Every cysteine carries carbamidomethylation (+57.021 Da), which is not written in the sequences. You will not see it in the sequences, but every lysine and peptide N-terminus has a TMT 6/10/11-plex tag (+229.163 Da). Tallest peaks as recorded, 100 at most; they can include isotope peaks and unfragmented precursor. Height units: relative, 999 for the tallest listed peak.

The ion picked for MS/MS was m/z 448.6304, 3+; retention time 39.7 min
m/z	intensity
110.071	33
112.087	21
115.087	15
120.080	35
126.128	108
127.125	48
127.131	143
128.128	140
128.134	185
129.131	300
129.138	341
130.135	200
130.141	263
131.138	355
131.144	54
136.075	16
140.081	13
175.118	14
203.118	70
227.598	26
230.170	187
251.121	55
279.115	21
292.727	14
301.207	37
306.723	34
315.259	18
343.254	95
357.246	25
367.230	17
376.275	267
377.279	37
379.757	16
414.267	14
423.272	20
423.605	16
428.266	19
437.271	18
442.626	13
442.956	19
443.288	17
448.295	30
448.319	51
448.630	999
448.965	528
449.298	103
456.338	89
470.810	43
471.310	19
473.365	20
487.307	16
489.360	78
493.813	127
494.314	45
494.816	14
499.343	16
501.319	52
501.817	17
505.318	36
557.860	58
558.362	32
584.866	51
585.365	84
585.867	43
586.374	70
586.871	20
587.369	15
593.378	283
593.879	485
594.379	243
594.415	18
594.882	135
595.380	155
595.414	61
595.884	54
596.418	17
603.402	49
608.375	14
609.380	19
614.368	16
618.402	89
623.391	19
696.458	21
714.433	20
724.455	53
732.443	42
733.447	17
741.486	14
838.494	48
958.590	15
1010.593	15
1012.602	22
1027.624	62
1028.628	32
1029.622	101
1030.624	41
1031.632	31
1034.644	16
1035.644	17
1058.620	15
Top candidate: LLRENLK (confidence 99%)
Modified residues: only the fixed ones
Molecular formula: C55[13C]8H112N14[15N]2O15
Precursor error: -0.6 ppm
Neutral mass: 1342.869 Da
Explained peaks: 448.63 prec(3+) | 448.97 prec(3+) M+1 | 131.14 reporter ion | 129.14 reporter ion | 129.13 reporter ion | 376.28 y(1) | 130.14 reporter ion | 130.14 reporter ion | 230.17 cleaved tag | 128.13 reporter ion | 127.13 reporter ion | 128.13 reporter ion | 126.13 reporter ion | 449.30 prec(3+) M+2 | 343.25 b(1) | 456.34 b(2) | 489.36 y(2) | 595.41 b(3)-NH3 | 131.14 reporter ion | 724.46 b(4)-NH3 | 501.32 y(6)(2+) | 603.40 y(3) | 838.49 b(5)-NH3 | 127.13 reporter ion | 732.44 y(4) | 377.28 y(1) M+1 | 306.72 b(3)(2+) | 112.09 imm. R-NH3 | 714.43 y(4)-H2O | 442.96 prec-NH3(3+) | 428.27 b(5)(2+) | 315.26 a(1) | 501.82 y(6)(2+) M+1 | 443.29 prec-NH3(3+) M+1 | 733.45 y(4) M+1 | 596.42 b(3)-NH3 M+1 | 741.49 b(4) | 442.63 prec-H2O(3+)

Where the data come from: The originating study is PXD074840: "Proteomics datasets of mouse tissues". The sample derives from Mus musculus. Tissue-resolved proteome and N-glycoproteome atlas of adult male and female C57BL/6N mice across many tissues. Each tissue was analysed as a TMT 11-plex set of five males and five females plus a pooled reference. Recorded for this sample: strain: C57BL/6N; sex: male and female mixed in TMT set. Digestion enzyme: trypsin. Instrument: Orbitrap Exploris 240 (fragmentation by HCD).